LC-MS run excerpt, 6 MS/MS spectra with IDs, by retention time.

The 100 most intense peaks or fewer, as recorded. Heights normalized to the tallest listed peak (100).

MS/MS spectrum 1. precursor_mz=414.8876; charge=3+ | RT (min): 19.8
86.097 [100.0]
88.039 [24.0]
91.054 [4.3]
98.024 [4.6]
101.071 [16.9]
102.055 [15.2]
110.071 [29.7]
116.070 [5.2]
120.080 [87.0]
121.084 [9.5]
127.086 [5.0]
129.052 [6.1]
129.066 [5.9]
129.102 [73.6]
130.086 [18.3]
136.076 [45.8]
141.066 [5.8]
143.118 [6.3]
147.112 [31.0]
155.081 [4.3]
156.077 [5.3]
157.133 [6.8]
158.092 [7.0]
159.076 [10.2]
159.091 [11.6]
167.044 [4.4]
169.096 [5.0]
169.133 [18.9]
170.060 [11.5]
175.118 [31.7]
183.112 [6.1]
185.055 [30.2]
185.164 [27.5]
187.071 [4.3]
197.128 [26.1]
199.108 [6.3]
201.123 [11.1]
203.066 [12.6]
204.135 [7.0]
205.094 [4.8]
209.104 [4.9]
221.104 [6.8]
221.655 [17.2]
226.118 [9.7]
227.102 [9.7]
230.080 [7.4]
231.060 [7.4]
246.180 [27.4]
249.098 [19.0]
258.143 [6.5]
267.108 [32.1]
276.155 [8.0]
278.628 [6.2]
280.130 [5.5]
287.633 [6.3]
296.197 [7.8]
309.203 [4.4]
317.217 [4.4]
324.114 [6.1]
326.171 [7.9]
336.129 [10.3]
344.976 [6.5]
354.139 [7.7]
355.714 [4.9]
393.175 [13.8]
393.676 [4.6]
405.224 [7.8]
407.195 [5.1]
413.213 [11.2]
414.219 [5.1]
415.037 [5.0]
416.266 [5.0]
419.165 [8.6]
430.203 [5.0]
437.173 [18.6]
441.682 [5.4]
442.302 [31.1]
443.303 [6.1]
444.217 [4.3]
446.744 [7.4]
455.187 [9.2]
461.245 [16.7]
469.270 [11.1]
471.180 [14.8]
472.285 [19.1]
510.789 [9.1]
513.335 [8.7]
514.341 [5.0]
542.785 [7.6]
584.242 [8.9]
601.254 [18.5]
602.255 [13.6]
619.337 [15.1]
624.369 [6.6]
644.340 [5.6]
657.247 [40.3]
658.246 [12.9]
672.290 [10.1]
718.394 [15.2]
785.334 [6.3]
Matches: {"EHSTFQAPVVK": 0.99}
Error: +0.4 ppm; Precursor neutral mass: 1241.641 Da
Ion assignments: 101.071: imm Q | 102.055: a1 | 110.071: imm H | 120.080: imm F | 121.084: imm F isotope | 129.102: y1-H2O | 130.086: y1-NH3 | 147.112: y1 | 221.655: y4++ | 246.180: y2 | 249.098: b2-H2O | 267.108: b2 | 296.197: internal PVV | 336.129: b3-H2O | 354.139: b3 | 437.173: b4-H2O | 442.302: y4 | 443.303: y4 isotope | 455.187: b4 | 513.335: y5 | 514.341: y5 isotope | 584.242: b5-H2O | 624.369: y6-NH3

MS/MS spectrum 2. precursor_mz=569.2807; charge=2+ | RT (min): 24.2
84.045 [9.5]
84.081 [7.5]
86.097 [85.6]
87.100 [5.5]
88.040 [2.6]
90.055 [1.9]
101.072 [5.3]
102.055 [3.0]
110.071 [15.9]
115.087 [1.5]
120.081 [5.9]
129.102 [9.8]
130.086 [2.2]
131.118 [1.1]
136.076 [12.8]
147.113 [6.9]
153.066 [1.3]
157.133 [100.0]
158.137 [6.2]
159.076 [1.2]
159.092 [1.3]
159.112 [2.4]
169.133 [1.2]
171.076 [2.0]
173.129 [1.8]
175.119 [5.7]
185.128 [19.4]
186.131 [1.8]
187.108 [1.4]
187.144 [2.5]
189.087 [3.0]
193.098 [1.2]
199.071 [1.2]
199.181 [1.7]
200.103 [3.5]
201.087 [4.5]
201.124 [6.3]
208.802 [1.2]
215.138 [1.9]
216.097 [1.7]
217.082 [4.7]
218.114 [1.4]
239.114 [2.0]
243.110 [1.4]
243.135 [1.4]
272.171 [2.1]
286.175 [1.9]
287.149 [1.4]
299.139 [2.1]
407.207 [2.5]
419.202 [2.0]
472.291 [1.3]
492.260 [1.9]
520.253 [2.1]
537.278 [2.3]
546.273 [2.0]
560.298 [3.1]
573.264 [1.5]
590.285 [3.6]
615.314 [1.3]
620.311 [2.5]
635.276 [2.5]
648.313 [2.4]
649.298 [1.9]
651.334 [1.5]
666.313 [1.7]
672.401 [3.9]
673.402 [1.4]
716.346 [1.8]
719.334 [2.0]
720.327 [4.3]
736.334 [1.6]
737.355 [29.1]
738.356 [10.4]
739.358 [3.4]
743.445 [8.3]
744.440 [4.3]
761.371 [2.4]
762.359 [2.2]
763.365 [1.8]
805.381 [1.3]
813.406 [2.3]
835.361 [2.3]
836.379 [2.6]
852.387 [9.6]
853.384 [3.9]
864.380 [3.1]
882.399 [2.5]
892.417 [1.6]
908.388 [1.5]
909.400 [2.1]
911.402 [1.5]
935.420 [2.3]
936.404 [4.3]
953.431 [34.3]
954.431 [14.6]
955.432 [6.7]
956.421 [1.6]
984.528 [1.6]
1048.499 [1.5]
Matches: {"AITDFRDTQA": 0.99}
Error: +0.6 ppm; Precursor neutral mass: 1136.547 Da
Ion assignments: 84.045: imm Q-NH3 | 86.097: imm L/I | 87.100: imm L/I isotope | 88.040: imm D | 90.055: y1 | 101.072: imm Q | 120.081: imm F | 157.133: a2 | 158.137: a2 isotope | 185.128: b2 | 186.131: b2 isotope | 187.144: internal IT-CO | 189.087: internal TD-CO | 199.071: internal TD-H2O | 200.103: y2-H2O | 201.087: y2-NH3 | 215.138: internal IT | 217.082: internal TD | 218.114: y2 | 286.175: b3 | 419.202: internal DFR | 520.253: internal TDFR | 573.264: y5-NH3 | 590.285: y5 | 720.327: y6-NH3 | 737.355: y6 | 738.356: y6 isotope | 739.358: y6 2nd isotope | 835.361: y7-NH3 | 852.387: y7 | 853.384: y7 isotope | 935.420: y8-H2O | 936.404: y8-NH3 | 953.431: y8 | 954.431: y8 isotope | 955.432: y8 2nd isotope | 1048.499: b9

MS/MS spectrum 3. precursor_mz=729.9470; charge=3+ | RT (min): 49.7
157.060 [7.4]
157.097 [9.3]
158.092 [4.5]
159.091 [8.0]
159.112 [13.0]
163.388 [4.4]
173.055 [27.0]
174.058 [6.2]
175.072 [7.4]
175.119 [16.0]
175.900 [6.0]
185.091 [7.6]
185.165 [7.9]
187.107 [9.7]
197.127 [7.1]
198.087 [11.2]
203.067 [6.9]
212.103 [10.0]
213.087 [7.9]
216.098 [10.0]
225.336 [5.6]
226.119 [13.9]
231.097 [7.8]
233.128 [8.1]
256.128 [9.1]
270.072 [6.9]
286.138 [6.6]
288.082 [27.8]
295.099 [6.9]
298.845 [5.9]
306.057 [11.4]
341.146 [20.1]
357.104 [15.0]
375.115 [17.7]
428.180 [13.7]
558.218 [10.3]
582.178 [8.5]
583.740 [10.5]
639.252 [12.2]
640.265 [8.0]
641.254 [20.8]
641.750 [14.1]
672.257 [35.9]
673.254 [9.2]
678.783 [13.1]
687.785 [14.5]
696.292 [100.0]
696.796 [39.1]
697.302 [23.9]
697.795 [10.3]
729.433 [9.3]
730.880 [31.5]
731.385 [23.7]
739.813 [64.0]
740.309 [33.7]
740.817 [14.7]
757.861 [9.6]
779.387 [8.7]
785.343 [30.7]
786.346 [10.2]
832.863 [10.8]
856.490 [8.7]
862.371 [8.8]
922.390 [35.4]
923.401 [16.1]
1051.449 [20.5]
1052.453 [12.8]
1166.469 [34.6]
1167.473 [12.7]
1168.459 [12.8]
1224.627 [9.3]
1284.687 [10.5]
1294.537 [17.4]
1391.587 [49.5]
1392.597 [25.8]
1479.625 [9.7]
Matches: {"DGDSC[+45.9877]SVSPQDEHLNSFC[+45.9877]R": 0.90}
Precursor neutral mass: 2186.819 Da
Ion assignments: 157.097: internal SP-CO | 158.092: y1-NH3 | 159.112: internal SV-CO | 173.055: b2 | 174.058: b2 isotope | 175.072: internal DS-CO | 175.119: y1 | 185.091: internal SP | 187.107: internal SV | 203.067: internal DS | 226.119: internal PQ | 270.072: b3-H2O | 288.082: b3 | 341.146: internal PQD | 357.104: b4-H2O | 375.115: b4 | 428.180: internal SPQD | 558.218: y4 | 583.740: y9++ | 639.252: y10-NH3++ | 672.257: y5 | 687.785: y11-NH3++ | 696.292: y11++ | 696.796: y11++ isotope | 697.302: y11++ 2nd isotope | 739.813: y12++ | 740.309: y12++ isotope | 740.817: y12++ 2nd isotope | 785.343: y6 | 786.346: y6 isotope | 832.863: y14++ | 922.390: y7 | 923.401: y7 isotope | 1051.449: y8 | 1052.453: y8 isotope | 1166.469: y9 | 1167.473: y9 isotope | 1294.537: y10 | 1391.587: y11 | 1392.597: y11 isotope

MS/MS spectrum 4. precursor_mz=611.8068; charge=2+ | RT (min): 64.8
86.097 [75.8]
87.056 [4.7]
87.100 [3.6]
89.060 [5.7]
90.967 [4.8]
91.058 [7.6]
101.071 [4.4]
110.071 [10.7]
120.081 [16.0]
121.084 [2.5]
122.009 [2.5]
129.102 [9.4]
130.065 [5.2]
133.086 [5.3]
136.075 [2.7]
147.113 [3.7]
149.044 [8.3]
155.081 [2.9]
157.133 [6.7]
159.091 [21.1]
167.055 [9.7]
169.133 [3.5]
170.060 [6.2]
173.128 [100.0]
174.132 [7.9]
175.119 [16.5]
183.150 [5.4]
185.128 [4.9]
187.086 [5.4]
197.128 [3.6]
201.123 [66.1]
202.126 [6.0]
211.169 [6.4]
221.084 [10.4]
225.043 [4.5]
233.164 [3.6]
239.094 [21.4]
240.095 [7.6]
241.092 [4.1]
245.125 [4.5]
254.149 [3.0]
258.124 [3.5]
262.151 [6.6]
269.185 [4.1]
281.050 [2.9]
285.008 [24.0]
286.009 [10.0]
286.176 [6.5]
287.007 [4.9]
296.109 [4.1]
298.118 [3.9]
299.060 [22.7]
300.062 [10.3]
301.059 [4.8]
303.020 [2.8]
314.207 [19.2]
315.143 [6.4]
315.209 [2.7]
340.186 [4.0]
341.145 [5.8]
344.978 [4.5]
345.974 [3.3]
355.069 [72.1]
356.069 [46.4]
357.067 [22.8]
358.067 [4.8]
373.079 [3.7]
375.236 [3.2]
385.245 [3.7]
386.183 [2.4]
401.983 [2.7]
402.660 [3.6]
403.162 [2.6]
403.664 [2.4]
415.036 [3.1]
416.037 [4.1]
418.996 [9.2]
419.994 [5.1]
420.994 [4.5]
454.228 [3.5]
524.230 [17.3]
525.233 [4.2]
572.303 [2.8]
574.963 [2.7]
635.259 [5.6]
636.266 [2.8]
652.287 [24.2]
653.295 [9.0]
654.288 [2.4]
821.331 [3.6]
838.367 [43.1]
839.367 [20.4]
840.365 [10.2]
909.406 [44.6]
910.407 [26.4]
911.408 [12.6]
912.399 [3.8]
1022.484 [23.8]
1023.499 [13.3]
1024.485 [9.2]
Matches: {"SLLAWQC[+45.9877]LSR": 0.90}
Precursor neutral mass: 1221.599 Da
Ion assignments: 86.097: imm L/I | 87.100: imm L/I isotope | 101.071: imm Q | 157.133: internal LA-CO | 159.091: imm W | 173.128: a2 | 174.132: a2 isotope | 175.119: y1 | 185.128: internal LA | 201.123: b2 | 202.126: b2 isotope | 245.125: y2-NH3 | 258.124: internal AW | 262.151: y2 | 314.207: b3 | 315.143: internal WQ | 315.209: b3 isotope | 375.236: y3 | 385.245: b4 | 386.183: internal AWQ | 524.230: y4 | 525.233: y4 isotope | 635.259: y5-NH3 | 636.266: y5-NH3 isotope | 652.287: y5 | 653.295: y5 isotope | 838.367: y6 | 839.367: y6 isotope | 840.365: y6 2nd isotope | 909.406: y7 | 910.407: y7 isotope | 911.408: y7 2nd isotope | 1022.484: y8

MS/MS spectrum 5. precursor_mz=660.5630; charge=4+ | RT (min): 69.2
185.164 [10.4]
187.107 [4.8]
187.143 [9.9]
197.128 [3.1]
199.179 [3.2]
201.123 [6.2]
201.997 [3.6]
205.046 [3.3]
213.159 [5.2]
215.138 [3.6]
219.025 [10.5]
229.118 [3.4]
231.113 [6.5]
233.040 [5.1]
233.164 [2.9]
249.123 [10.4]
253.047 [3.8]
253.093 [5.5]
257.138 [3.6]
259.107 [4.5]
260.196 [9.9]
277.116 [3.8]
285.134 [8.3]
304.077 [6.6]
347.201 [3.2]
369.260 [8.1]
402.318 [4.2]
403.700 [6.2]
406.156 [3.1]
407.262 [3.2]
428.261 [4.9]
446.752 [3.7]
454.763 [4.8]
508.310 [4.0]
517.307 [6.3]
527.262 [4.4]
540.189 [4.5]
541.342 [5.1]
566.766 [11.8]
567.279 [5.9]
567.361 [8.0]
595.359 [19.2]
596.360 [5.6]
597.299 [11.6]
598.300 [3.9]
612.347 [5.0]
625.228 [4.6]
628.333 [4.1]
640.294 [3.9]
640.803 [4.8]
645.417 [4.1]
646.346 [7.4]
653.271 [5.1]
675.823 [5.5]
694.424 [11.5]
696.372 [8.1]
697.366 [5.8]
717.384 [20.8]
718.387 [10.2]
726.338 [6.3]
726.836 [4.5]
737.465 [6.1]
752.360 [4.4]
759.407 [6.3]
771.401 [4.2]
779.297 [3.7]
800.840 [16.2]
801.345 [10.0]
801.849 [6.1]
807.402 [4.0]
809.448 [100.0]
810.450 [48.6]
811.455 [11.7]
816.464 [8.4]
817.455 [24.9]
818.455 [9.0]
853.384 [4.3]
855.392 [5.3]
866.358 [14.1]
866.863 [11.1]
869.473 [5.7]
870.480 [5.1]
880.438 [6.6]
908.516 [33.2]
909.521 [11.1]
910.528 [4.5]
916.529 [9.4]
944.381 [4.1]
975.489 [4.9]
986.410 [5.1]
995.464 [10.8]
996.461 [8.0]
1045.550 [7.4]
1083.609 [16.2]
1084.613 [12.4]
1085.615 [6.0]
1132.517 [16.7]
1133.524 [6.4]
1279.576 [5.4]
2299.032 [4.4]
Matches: {"LVRPEVDVMC[+45.9877]TAFHDNEETFLK": 0.90}
Precursor neutral mass: 2638.223 Da
Ion assignments: 185.164: a2 | 201.123: internal EV-CO | 213.159: b2 | 229.118: internal EV | 231.113: internal TF-H2O | 249.123: internal TF | 253.093: internal HD | 257.138: internal FH-CO | 260.196: y2 | 285.134: internal FH | 369.260: b3 | 407.262: y3 | 454.763: b8++ | 508.310: y4 | 566.766: y9++ | 567.361: a5 | 595.359: b5 | 596.360: b5 isotope | 640.294: y10++ | 675.823: y11++ | 694.424: b6 | 726.338: y12++ | 726.836: y12++ isotope | 800.840: y13++ | 801.345: y13++ isotope | 801.849: y13++ 2nd isotope | 809.448: b7 | 810.450: b7 isotope | 811.455: b7 2nd isotope | 866.358: y14++ | 866.863: y14++ isotope | 880.438: y7 | 908.516: b8 | 909.521: b8 isotope | 910.528: b8 2nd isotope | 995.464: y8 | 996.461: y8 isotope | 1132.517: y9 | 1133.524: y9 isotope | 1279.576: y10

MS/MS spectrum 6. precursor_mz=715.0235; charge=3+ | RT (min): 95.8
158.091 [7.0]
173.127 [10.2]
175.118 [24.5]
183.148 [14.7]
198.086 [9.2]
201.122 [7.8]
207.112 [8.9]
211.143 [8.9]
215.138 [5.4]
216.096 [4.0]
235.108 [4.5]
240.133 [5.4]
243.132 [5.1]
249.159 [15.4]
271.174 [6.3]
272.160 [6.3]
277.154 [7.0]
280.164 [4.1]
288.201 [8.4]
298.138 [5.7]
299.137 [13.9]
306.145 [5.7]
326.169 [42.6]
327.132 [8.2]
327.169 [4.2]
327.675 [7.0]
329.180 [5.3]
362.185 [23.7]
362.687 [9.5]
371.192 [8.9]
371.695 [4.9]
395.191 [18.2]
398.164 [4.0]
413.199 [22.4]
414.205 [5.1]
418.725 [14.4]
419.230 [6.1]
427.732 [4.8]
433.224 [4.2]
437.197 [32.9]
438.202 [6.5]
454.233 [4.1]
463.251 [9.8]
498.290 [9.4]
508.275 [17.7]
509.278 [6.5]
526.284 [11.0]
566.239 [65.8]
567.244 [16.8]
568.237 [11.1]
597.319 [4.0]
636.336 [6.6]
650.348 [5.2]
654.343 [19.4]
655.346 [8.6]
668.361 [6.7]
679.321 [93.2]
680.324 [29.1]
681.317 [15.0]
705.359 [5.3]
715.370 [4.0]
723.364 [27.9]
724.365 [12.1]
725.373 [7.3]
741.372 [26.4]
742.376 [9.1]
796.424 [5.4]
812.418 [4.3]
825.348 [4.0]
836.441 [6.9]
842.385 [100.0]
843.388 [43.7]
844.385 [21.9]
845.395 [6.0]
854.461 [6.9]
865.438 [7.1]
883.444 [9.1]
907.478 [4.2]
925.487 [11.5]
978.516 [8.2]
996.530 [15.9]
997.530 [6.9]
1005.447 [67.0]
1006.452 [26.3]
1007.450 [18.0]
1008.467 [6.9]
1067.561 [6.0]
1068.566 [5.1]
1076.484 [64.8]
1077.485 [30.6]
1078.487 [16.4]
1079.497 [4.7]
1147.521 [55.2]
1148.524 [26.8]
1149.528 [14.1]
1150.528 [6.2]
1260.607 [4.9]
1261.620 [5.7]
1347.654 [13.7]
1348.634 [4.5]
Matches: {"AAPLDSIQSLAAYYIEC[+45.9877]IR": 0.90}
Precursor neutral mass: 2142.049 Da
Ion assignments: 158.091: y1-NH3 | 173.127: internal SI-CO | 175.118: y1 | 183.148: internal PL-CO | 198.086: internal QS-H2O | 201.122: internal SI | 207.112: internal AY-CO | 211.143: internal PL | 215.138: internal IE-CO | 216.096: internal QS | 235.108: internal AY | 240.133: b3 | 243.132: internal IE | 249.159: internal YI-CO | 271.174: y2-NH3 | 272.160: internal SLA | 277.154: internal YI | 288.201: y2 | 299.137: internal YY-CO | 306.145: internal AAY | 326.169: internal PLD | 327.132: internal YY | 327.169: internal PLD isotope | 329.180: internal SIQ | 413.199: internal PLDS | 414.205: internal PLDS isotope | 437.197: y3 | 438.202: y3 isotope | 526.284: internal PLDSI | 566.239: y4 | 567.244: y4 isotope | 650.348: b7-H2O | 654.343: internal PLDSIQ | 655.346: internal PLDSIQ isotope | 668.361: b7 | 679.321: y5 | 680.324: y5 isotope | 842.385: y6 | 843.388: y6 isotope | 844.385: y6 2nd isotope | 845.395: y6 3rd isotope | 865.438: b9-H2O | 883.444: b9 | 978.516: b10-H2O | 996.530: b10 | 997.530: b10 isotope | 1005.447: y7 | 1006.452: y7 isotope | 1007.450: y7 2nd isotope | 1067.561: b11 | 1068.566: b11 isotope | 1076.484: y8 | 1077.485: y8 isotope | 1078.487: y8 2nd isotope | 1079.497: y8 3rd isotope | 1147.521: y9 | 1148.524: y9 isotope | 1149.528: y9 2nd isotope | 1150.528: y9 3rd isotope | 1260.607: y10 | 1261.620: y10 isotope

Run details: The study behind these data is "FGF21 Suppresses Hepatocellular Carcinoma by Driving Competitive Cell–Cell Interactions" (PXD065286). Derived from Canis lupus familiaris. Conditions of this sample: strain: MDCK; material: cells; genotype: FLAG-tagged ASK1 stable expression with tetracycline-inducible Scrib shRNA; extract: biotin switch, anti-FLAG immunoprecipitation of ASK1, trypsin digest. Digestion of the proteins employed trypsin. MS used: Q Exactive.